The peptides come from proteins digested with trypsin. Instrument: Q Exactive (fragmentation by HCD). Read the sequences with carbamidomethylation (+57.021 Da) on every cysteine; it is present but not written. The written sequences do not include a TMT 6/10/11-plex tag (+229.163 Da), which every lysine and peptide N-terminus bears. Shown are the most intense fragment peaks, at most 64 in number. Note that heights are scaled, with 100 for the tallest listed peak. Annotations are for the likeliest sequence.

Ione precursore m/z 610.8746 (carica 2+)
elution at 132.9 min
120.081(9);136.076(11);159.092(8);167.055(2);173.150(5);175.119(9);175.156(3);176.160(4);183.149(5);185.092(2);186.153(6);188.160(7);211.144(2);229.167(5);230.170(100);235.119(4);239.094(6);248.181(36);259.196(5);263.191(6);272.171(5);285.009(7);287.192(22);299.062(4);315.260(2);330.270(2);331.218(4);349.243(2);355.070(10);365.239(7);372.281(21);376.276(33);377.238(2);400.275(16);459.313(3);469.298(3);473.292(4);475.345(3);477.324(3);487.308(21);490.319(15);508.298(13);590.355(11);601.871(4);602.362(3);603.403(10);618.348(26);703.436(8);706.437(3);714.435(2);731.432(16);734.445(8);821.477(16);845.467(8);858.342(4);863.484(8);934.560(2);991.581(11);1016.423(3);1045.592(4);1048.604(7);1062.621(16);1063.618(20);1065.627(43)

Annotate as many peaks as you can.
y1+ +K	376.276
y2+ +N	490.319
y3+ +L	603.403
y4+ +M	734.445
y5+ +S	821.477
y6+ +I	934.560
b1+ +G	287.192
b2+ +I	400.275
b3+ +S	487.308
b4+ +M	618.348
b5+ +L	731.432
b6+ +N	845.467
y2-NH3+	473.292
b3-H2O+	469.298
a1+	259.196
a2+	372.281
a3+	459.313
a4+	590.355
a5+	703.436
p-H2O++	601.871
p-NH3++	602.362
cleaved tag	230.170

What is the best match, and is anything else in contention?
GISMLNK (firm, 99%)

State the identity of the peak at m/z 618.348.
m/z 618.348 represents b4+, namely the first 4 residues (GISM), charge 1+.

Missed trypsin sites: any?
Missed sites: 0.